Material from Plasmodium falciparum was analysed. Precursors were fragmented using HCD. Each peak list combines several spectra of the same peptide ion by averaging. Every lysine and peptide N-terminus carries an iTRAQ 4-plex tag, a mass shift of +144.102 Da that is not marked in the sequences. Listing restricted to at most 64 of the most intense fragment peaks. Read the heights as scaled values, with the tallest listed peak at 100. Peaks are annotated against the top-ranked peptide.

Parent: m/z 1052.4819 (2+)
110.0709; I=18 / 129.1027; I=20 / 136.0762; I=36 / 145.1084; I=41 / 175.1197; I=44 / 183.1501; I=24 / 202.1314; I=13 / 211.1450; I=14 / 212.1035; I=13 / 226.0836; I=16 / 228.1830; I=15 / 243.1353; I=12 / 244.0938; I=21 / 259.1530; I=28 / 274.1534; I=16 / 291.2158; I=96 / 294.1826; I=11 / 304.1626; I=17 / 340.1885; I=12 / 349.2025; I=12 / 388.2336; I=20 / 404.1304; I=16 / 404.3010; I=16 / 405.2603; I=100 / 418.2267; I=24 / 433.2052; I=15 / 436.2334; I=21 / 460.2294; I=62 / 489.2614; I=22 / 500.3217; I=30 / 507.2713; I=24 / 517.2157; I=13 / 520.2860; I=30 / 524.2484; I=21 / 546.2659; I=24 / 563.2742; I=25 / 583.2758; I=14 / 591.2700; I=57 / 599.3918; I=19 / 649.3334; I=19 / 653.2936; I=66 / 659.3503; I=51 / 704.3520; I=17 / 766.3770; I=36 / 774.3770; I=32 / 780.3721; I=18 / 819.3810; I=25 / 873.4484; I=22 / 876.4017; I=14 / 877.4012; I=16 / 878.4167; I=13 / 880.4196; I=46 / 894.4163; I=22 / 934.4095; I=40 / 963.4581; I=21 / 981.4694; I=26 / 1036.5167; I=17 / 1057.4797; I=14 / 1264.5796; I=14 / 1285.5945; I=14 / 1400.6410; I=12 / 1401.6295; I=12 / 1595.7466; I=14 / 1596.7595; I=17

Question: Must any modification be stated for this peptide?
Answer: No reportable modification.

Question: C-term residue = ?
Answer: Lysine (K).

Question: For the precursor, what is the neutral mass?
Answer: Neutral mass: 2102.949 Da; formula: (m/z − 1.00728) × 2.

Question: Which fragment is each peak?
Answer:
* 291.2158 = y1 +K
* 405.2603 = y2 +N
* 520.2860 = y3 +D
* 649.3334 = y4 +E
* 780.3721 = y5 +M
* 894.4163 = y6 +N
* 1057.4797 = y7 +Y
* 1285.5945 = y9 +DL
* 259.1530 = b1 +N
* 460.2294 = b3 +SN
* 591.2700 = b4 +M
* 704.3520 = b5 +L
* 819.3810 = b6 +D
* 934.4095 = b7 +D
* 388.2336 = y2-17
* 876.4017 = y6-18
* 563.2742 = a4
* 136.0762 = immonium Y
* 145.1084 = whole tag

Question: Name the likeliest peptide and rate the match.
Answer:
  NSNMLDDLYNMEDNK (prob. 0.99)

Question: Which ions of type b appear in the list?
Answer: b1, b3, b4, b5, b6 and b7.

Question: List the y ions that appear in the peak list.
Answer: y1, y2, y3, y4, y5, y6, y7 and y9.

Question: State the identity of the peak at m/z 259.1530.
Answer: For m/z 259.1530, the assignment is b1: the first residue (N), charge 1+.